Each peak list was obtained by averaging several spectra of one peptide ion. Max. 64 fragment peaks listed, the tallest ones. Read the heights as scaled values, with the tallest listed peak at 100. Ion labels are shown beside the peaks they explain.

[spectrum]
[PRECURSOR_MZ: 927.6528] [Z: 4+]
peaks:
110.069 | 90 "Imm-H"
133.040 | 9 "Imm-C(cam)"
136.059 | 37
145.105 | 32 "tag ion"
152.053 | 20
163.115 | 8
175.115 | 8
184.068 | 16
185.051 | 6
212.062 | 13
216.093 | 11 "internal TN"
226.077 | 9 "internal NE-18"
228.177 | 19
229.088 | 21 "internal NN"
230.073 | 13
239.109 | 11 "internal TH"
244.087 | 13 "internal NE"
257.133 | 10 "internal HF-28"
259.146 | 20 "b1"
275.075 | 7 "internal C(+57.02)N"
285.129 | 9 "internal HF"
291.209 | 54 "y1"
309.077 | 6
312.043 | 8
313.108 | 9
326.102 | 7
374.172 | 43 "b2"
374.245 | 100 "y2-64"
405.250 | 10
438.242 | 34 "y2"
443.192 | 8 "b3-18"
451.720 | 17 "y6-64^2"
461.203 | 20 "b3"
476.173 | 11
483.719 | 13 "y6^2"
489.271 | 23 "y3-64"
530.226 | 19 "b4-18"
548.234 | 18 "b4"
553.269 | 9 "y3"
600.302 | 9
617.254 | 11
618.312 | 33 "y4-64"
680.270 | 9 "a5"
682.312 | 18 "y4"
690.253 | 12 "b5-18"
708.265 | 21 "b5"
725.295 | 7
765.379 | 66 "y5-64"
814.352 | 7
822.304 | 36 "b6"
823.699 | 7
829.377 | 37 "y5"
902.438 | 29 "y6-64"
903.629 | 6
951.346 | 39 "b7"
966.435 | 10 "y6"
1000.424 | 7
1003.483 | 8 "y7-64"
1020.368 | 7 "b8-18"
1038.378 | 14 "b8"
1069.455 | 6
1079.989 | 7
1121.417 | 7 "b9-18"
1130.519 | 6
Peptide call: (+144.10)-NDSSC(+57.02)NESTNNTGNNK(+144.10)ENGSNNTHFEDM(+15.99)K(+144.10) (confidence 0.99)
Modifications: an iTRAQ 4-plex tag on the N-terminus, carbamidomethylation on C5, an iTRAQ 4-plex tag on K16, oxidation on M28 and an iTRAQ 4-plex tag on K29 | Elemental formula: C136[13C]9H227N46[15N]3O61S2 | Calculated mass: 3706.5821 Da | Share of listed intensity explained: 78% | Bond coverage: 14 of 28

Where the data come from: The sample comes from Plasmodium falciparum. Which fragmentation method? HCD.